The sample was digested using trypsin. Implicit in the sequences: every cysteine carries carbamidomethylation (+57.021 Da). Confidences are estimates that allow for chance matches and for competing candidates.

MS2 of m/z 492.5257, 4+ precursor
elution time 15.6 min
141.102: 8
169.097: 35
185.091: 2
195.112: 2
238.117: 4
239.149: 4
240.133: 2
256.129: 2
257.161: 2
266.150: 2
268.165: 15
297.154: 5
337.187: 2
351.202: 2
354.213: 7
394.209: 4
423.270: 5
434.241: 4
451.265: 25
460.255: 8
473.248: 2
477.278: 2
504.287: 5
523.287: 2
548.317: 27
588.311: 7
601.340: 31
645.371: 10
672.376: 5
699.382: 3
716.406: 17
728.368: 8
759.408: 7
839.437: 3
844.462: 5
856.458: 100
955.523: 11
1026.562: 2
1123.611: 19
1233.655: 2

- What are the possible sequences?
  KQPPPPAQPAVPSAPSGGRK - 0.99

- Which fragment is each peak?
  504.287 (y5) | 601.340 (y6) | 672.376 (y7) | 759.408 (y8) | 856.458 (y9) | 955.523 (y10) | 1026.562 (y11) | 1123.611 (y12) | 257.161 (b2) | 354.213 (b3) | 451.265 (b4) | 548.317 (b5) | 645.371 (b6) | 716.406 (b7) | 844.462 (b8) | 839.437 (y9-NH3) | 1233.655 (y13-H2O) | 239.149 (b2-H2O) | 240.133 (b2-NH3) | 337.187 (b3-NH3) | 169.097 (b3-NH3^2) | 434.241 (b4-NH3) | 266.150 (b5-NH3^2) | 699.382 (b7-NH3) | 423.270 (a4) | 185.091 (internal PS) | 195.112 (internal PP) | 238.117 (internal PSA-H2O) | 256.129 (internal PSA) | 268.165 (internal PAV) | 297.154 (internal PAQ) | 394.209 (internal PPAQ) | 460.255 (internal PPPPA) | 523.287 (internal PAVPSA) | 588.311 (internal PPPPAQ)

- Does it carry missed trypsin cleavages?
  Total missed: 2 (after K1 and R19).

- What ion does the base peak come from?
  The peak at m/z 856.458 comes from y9, that is, the last 9 residues (PSAPSGGRK), charge 1+.